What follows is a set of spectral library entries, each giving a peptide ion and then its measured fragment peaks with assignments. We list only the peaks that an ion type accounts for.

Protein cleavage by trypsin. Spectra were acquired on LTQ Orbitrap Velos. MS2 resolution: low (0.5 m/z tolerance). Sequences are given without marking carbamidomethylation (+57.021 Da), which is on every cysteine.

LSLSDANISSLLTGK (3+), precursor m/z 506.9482
(305.20,19) "y3"|(353.41,18) "y7++"|(407.85,60) "b8++"
(418.37,25) "y4"|(419.35,8) "y4 isotope"|(451.47,39) "b9++"
(494.82,36) "b10++"|(531.46,17) "y5"|(618.49,54) "y6"
(619.47,13) "y6 isotope"|(658.61,9) "b13++"|(701.43,65) "b7"
(702.44,28) "b7 isotope"|(705.49,100) "y7"|(706.47,36) "y7 isotope"
(814.49,13) "b8"
Confidence in the match: 0.99

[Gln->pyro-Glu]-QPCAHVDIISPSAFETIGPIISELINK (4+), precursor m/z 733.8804
(374.28,15) "y3"|(509.25,29) "b9++"|(514.10,43) "y9++"
(542.56,31) "y10++"|(552.90,74) "b10++"|(598.98,15) "y11++"
(616.47,24) "y5"|(703.41,59) "y6"|(704.55,28) "y6 isotope"
(714.27,22) "y13++"|(787.66,21) "y14++"|(791.42,14) "b7"
(816.57,28) "y7"|(817.55,14) "y7 isotope"|(866.73,12) "y16++"
(904.42,92) "b8"|(905.45,29) "b8 isotope"|(915.26,100) "y17++"
(925.30,31) "b17++"|(958.79,84) "y18++"|(1017.52,80) "b9"
(1018.58,58) "b9 isotope"|(1026.57,30) "y9"|(1027.52,23) "y9 isotope"
(1083.73,20) "y10"|(1084.69,15) "y10 isotope"|(1104.51,48) "b10"
(1105.52,30) "b10 isotope"
Confidence in the match: 0.99

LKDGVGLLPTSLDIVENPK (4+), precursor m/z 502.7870
(293.69,9) "y5++"|(350.23,10) "y6++"|(358.20,7) "y3"
(487.29,54) "y4"|(488.32,10) "y4 isotope"|(541.44,10) "b11++"
(586.29,49) "y5"|(587.30,14) "y5 isotope"|(606.93,55) "y11++"
(646.47,13) "b13-H2O++"|(655.50,100) "b13++"|(683.39,9) "b7"
(699.40,6) "y6"|(712.02,40) "b14++"|(814.33,10) "y7"
Confidence in the match: 0.99

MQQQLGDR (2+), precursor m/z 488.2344
(175.10,7) "y1"|(242.14,6) "b2-H2O"|(243.09,10) "b2-NH3"
(260.15,33) "b2"|(290.14,4) "y2"|(347.22,35) "y3"
(388.22,11) "b3"|(389.27,3) "b3 isotope"|(422.87,15) "y7++"
(443.24,4) "y4-NH3"|(460.32,24) "y4"|(461.41,6) "y4 isotope"
(479.01,38) "p-H2O++"|(516.24,7) "b4"|(588.37,26) "y5"
(589.37,7) "y5 isotope"|(629.34,16) "b5"|(630.34,4) "b5 isotope"
(698.48,3) "y6-H2O"|(699.42,10) "y6-NH3"|(716.42,100) "y6"
(717.43,32) "y6 isotope"|(801.46,4) "b7"|(827.46,3) "y7-NH3"
(844.46,7) "y7"|(845.50,4) "y7 isotope"
Confidence in the match: 0.99

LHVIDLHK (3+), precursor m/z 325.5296
(147.07,6) "y1"|(199.15,100) "y3++"|(251.13,25) "b2"
(266.14,8) "y2-H2O"|(284.16,11) "y2"|(313.07,13) "y5++"
(350.07,10) "b3"|(362.81,35) "y6++"|(397.18,9) "y3"
(431.32,34) "y7++"|(463.27,4) "b4"|(512.20,12) "y4"
(578.26,42) "b5"|(579.27,14) "b5 isotope"
Confidence in the match: 0.99